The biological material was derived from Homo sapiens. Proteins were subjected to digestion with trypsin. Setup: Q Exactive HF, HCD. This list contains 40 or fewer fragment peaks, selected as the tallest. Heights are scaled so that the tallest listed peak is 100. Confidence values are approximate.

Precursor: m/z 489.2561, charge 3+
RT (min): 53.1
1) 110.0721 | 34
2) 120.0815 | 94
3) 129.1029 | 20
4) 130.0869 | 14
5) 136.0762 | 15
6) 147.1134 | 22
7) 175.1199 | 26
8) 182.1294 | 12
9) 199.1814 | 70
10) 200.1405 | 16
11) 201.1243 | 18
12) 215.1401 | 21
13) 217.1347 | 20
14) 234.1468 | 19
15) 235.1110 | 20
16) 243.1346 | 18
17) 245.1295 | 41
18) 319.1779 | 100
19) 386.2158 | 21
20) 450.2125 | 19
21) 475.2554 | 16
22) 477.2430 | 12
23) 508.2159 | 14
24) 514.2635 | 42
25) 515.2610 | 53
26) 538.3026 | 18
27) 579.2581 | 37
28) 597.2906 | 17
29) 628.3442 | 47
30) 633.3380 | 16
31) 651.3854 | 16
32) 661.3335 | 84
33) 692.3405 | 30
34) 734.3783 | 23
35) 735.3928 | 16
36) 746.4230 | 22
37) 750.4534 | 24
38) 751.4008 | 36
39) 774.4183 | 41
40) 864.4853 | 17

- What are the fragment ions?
  175.1199 y(1), 450.2125 y(3), 579.2581 y(4), 692.3405 y(5), 514.2635 b(4), 661.3335 b(5), 774.4183 b(6), 386.2158 y(3)-CH4SO, 515.2610 y(4)-CH4SO, 628.3442 y(5)-CH4SO, 633.3380 a(5), 746.4230 a(6), 120.0815 imm(F)

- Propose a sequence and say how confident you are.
  1. ERVEFILEQM(ox)R - 99%